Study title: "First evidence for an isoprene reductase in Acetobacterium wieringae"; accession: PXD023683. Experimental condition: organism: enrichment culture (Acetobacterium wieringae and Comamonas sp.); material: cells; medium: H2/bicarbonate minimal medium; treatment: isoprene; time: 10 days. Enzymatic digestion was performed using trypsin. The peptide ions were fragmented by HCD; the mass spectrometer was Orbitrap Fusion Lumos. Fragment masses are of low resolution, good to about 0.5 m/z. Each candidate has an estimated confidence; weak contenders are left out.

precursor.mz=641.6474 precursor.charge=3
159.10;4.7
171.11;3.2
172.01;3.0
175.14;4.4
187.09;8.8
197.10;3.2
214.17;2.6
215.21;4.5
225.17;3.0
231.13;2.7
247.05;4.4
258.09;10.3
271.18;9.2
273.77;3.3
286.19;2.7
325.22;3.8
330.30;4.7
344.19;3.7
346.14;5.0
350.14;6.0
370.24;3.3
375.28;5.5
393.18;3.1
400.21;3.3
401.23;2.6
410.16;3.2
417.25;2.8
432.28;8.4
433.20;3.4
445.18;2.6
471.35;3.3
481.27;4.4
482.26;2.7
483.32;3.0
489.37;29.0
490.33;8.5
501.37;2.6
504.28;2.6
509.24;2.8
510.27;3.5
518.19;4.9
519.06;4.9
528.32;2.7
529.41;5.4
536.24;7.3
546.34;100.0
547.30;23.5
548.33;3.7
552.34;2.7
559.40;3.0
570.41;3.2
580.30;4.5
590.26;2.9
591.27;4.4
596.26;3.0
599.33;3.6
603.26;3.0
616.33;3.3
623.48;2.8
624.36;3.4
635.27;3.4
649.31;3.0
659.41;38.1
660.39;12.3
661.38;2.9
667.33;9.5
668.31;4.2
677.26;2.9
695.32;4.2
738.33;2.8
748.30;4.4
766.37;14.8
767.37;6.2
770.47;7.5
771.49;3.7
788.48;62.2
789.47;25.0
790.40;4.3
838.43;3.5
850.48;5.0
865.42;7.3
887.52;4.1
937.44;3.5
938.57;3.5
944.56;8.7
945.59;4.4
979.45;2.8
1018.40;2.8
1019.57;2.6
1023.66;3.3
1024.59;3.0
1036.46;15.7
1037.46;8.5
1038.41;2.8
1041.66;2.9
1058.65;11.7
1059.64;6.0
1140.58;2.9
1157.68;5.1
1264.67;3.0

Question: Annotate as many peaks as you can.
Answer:
175.14: y1
375.28: y3
432.28: y4
489.37: y5
546.34: y6
659.41: y7
788.48: y8
887.52: y9
944.56: y10
1058.65: y11
1157.68: y12
187.09: b2
258.09: b3
536.24: b5
667.33: b6
766.37: b7
865.42: b8
979.45: b9
1036.46: b10
1264.67: b12
271.18: y2-NH3
471.35: y5-H2O
528.32: y6-H2O
770.47: y8-H2O
518.19: b5-H2O
649.31: b6-H2O
748.30: b7-H2O
159.10: a2
547.30: y6 isotope
660.39: y7 isotope
668.31: b6 isotope
767.37: b7 isotope
789.47: y8 isotope
945.59: y10 isotope
1037.46: b10 isotope
1059.64: y11 isotope

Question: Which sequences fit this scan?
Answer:
1. ADAYDMVVNGVELGGGSIR, probability 99%